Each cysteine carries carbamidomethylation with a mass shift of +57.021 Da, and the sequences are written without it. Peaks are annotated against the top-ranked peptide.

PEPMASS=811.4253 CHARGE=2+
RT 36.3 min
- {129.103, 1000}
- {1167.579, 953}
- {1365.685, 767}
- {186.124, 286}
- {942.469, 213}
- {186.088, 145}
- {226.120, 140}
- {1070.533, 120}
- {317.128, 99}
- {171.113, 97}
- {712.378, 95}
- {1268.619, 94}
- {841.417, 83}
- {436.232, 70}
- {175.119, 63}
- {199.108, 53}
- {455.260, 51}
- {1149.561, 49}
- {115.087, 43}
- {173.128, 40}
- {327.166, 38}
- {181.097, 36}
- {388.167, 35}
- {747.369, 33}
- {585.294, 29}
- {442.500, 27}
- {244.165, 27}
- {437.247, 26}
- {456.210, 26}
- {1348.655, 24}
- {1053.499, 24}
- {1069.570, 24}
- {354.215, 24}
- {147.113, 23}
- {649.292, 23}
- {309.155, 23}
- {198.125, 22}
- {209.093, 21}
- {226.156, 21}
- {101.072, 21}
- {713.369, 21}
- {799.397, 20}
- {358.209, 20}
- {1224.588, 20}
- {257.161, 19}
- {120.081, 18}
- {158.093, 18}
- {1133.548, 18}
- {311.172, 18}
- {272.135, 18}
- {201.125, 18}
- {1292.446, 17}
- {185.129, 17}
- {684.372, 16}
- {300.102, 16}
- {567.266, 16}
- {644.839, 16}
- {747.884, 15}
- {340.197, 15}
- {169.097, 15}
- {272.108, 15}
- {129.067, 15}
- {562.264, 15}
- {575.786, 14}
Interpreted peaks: 175.12 [y1 +R], 436.23 [y3 +FN], 712.38 [y5 +YI], 841.42 [y6 +E], 942.47 [y7 +T], 1070.53 [y8 +Q], 1167.58 [y9 +P], 1268.62 [y10 +T], 1365.69 [y11 +P], 129.07 [b2 +AG], 257.16 [b3 +K], 354.22 [b4 +P], 455.26 [b5 +T], 158.09 [y1-NH3], 272.14 [y2-NH3], 1053.50 [y8-NH3], 1149.56 [y9-H2O], 575.79 [y9-NH3^2+], 1348.66 [y11-NH3], 437.25 [b5-H2O], 585.29 [b11-NH3^2+], 101.07 [a2], 171.11 [int PT-CO], 181.10 [int PT-H2O], 186.12 [int GK], 198.13 [int PQ-CO], 199.11 [int PT], 226.12 [int PQ], 226.16 [int KP], 309.16 [int TPQ-H2O], 327.17 [int TPQ], 456.21 [int PQTE], 120.08 [immonium F]
Likeliest peptide: AGKPTPQTEYIFNR - 99%
PTMs: none | Error: +6.2 ppm | Backbone bonds with an ion: 10 of 13 | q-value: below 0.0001 | Measured neutral mass: 1620.836 Da | Order not fixed by the main ion series: A1-G2, Y10-I11, F12-N13
Likely also present: ANMAVGGTGIVSGM(ox)NPK, 2+, precursor 810.40. Ions: 147.11 [y1], 186.09 [b2], 244.17 [y2], 317.13 [b3], 358.21 [y3], 388.17 [b4], 562.26 [y5]

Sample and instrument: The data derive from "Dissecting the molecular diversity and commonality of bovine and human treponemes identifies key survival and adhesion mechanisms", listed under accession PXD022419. The peptides come from proteins digested with trypsin. MS used: Q Exactive.